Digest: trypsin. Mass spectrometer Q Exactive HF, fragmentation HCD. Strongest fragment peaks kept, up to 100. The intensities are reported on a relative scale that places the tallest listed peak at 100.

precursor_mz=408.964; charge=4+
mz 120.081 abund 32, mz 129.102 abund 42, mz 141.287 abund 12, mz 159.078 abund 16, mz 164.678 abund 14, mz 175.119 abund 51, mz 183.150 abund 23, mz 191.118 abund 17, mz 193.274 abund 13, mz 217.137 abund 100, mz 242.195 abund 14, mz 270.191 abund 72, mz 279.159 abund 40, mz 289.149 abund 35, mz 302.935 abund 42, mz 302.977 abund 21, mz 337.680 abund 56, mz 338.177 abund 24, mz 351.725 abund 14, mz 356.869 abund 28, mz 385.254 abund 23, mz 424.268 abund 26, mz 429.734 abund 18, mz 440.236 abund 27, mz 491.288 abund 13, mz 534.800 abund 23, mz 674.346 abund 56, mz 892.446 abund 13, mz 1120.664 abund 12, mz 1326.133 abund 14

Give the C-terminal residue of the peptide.
Residue: arginine (R).

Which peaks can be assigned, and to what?
- 175.12: y1+ +R
- 440.24: y3+ +QH
- 289.15: y4++ +H
- 674.35: y5+ +P
- 337.68: y5++
- 892.45: y7+ +AF
- 270.19: b2+ +RI
- 424.27: b4+ +PG
- 242.20: a2+
- 120.08: imm. F

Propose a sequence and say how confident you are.
1) RIPGSTEAFPHQHR, probability 99%